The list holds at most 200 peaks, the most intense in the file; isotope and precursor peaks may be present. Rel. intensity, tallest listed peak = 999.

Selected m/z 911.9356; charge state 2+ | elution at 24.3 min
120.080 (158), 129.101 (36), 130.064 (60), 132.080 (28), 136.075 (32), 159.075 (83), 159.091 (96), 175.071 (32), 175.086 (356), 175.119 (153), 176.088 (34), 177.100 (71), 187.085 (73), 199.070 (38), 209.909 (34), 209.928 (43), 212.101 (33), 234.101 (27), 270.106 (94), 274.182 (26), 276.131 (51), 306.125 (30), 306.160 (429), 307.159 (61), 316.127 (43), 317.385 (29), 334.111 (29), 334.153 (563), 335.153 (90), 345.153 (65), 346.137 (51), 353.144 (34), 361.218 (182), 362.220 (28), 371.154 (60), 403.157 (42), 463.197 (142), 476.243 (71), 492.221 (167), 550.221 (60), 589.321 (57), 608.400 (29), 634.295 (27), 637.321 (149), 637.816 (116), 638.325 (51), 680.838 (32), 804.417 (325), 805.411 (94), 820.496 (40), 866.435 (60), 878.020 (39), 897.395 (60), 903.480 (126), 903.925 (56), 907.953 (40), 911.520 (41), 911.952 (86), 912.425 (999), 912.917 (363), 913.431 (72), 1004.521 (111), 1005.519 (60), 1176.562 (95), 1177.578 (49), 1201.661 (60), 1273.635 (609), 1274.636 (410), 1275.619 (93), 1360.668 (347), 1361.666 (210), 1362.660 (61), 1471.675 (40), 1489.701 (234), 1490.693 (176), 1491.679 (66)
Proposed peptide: FWESPD[Carbamidomethyl]TVSQLDSVR
Confidence: 0.90
Not ruled out: none found
Elemental formula: C80H119N21O28
Precursor error: +1.8 ppm
Explained intensity: 63%
Cleavages seen: 12 of 14
Stretches of unproven order: F1-W2, S9-Q10
Peak identities: 175.119 = y1 | 274.182 = y2 | 361.218 = y3 | 476.243 = y4 | 589.321 = y5 | 804.417 = y7 | 903.480 = y8 | 1004.521 = y9 | 1176.562 = y10 | 1273.635 = y11 | 637.321 = y11++ | 1360.668 = y12 | 680.838 = y12++ | 1489.701 = y13 | 334.153 = b2 | 463.197 = b3 | 550.221 = b4 | 1471.675 = y13-H2O | 306.160 = a2 | 270.106 = int PD[Carbamidomethyl] | 316.127 = int WE | 353.144 = int PD[Carbamidomethyl]T-H2O | 371.154 = int PD[Carbamidomethyl]T | 403.157 = int WES | 120.080 = imm. F | 159.091 = imm. W | 307.159 = a2 M+1 | 335.153 = b2 M+1 | 362.220 = y3 M+1 | 637.816 = y11++ M+1 | 638.325 = y11++ M+2 | 805.411 = y7 M+1 | 1005.519 = y9 M+1 | 1177.578 = y10 M+1 | 1274.636 = y11 M+1 | 1275.619 = y11 M+2 | 1361.666 = y12 M+1 | 1362.660 = y12 M+2 | 1490.693 = y13 M+1 | 1491.679 = y13 M+2

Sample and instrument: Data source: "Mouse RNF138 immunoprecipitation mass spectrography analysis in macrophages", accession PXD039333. Co-immunoprecipitates from RAW264.7 cells separated by SDS-PAGE, silver stained, in-gel reduced (DTT), alkylated (IAM), trypsin digested; nano-LC on C18 trap and analytical column (EASY-nLC 1200) with Q Exactive HF. Recorded for this sample: organism: Mus musculus; strain: RAW264.7; material: macrophage cells; extract: co-immunoprecipitate, in-gel tryptic digest. The protease here was trypsin. Peptides were fragmented with HCD and the spectra were recorded on Q Exactive HF.